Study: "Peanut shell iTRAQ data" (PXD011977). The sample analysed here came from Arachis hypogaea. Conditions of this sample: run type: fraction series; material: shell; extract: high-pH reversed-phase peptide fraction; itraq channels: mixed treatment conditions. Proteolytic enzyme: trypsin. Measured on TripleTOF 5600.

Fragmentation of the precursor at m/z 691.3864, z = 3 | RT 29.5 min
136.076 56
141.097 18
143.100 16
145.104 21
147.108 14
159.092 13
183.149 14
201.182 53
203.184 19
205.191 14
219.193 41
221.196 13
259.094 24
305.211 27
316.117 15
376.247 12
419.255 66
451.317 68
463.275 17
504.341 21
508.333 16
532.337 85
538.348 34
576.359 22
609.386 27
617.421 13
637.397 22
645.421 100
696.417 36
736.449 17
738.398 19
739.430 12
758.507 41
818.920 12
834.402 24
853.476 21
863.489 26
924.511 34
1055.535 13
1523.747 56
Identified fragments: y(1) +K[+304.2054] = 451.317, y(4) +GVE = 736.449, b(1) +[+304.2054]-A = 376.247, b(2) +S = 463.275, b(3) +I = 576.359, b(4) +Y = 739.430, b(5) +N = 853.476, b(6) +A = 924.511, b(7) +M = 1055.535, imm(Y) = 136.076, intact tag = 305.211
Peptide call: [+304.2054]-ASIYNAMPLAGVEK[+304.2054]
Probability: 99%
Alternatives: none
PTMs: an iTRAQ 8-plex tag on the N-terminus and an iTRAQ 8-plex tag on K14
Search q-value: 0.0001
Protein match: Phosphoserine aminotransferase (Ahy_Scaffold1g107191, A0A444WUY4)
Position in protein: 397-410
Species: Arachis hypogaea
Apparently also in the isolation window: [+304.2054]-NLILQGDATFSASK[+304.2054] (3+, m/z 691.72): b(2) = 532.337, y(2) = 538.348, y(3) = 609.386, b(3) = 645.421, y(4) = 696.417, b(4) = 758.507